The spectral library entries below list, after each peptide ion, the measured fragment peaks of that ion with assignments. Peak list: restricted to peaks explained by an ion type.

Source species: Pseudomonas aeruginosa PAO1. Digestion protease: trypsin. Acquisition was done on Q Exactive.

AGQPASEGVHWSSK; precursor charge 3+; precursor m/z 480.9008
229.131	22% <a3>
234.145	28% <y2>
257.124	23% <b3>
321.176	22% <y3>
507.259	61% <y4>
544.260	21% <y10(2+)>
592.790	66% <y11(2+)>
593.290	74% <y11(2+) iso1>
644.318	77% <y5>
800.407	23% <y7>
1016.482	100% <y9>
1087.513	29% <y10>
Reliability: firm, 99%

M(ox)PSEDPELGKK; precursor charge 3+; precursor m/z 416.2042
181.098	18% <b2-CH4SO>
186.124	68% <int. GK>
199.108	16% <int. PE-CO>
223.159	14% <y4(2+)>
227.103	24% <int. PE>
245.096	14% <b2>
275.209	12% <y2>
299.207	12% <int. LGK>
332.231	59% <y3>
336.207	20% <y6(2+)>
445.314	70% <y4>
512.200	100% <b5-CH4SO>
556.346	42% <y5-H2O>
574.358	16% <y5>
576.200	23% <b5>
671.410	16% <y6>
Reliability: firm, 99%

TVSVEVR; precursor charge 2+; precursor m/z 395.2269
158.092	5% <y1-NH3>
159.113	6% <int. VS-CO>
173.128	100% <a2>
175.119	15% <y1>
187.108	6% <int. VS>
201.123	14% <b2>
229.119	1% <int. VE>
257.161	6% <y2-NH3>
274.187	28% <y2>
288.153	1% <b3>
316.150	8% <int. SVE>
386.202	3% <y3-NH3>
403.230	7% <y3>
415.221	1% <int. VSVE>
502.300	6% <y4>
572.308	2% <y5-NH3>
589.330	93% <y5>
688.397	3% <y6>
Reliability: firm, 99%